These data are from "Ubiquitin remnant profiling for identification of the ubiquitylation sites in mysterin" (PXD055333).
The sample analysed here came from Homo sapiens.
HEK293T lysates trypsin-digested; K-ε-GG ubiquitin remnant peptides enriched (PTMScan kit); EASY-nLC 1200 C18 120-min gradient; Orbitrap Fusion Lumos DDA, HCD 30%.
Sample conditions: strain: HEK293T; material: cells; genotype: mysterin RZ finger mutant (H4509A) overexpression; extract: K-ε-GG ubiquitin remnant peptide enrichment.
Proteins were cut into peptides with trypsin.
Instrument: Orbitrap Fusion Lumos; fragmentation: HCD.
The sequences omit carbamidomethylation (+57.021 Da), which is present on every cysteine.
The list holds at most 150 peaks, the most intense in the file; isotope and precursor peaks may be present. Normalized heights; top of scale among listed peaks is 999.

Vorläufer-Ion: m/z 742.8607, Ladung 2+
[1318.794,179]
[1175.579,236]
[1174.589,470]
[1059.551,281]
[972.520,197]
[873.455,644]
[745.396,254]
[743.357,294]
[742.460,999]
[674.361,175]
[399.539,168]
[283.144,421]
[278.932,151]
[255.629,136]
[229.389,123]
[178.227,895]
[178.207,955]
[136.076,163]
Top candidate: YFDSVQAK[+114.0429]EQR (prob. 99%)
Modifications: a diglycine remnant of ubiquitin on K8; Calculated monoisotopic mass: 1483.7056 Da; Explained intensity: 39%; Cleavages seen: 6 of 10; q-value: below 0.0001; Protein: E3 ubiquitin-protein ligase UBR2 (UBR2, Q8IWV8); Residues: 1180-1190; Organism: Homo sapiens
Interpreted peaks:
y6+ 873.455
y9+ 1174.589
a2+ 283.144
y8+ 1059.551
y5+ 745.396
y7+ 972.520
y4+ 674.361
Imm-Y 136.076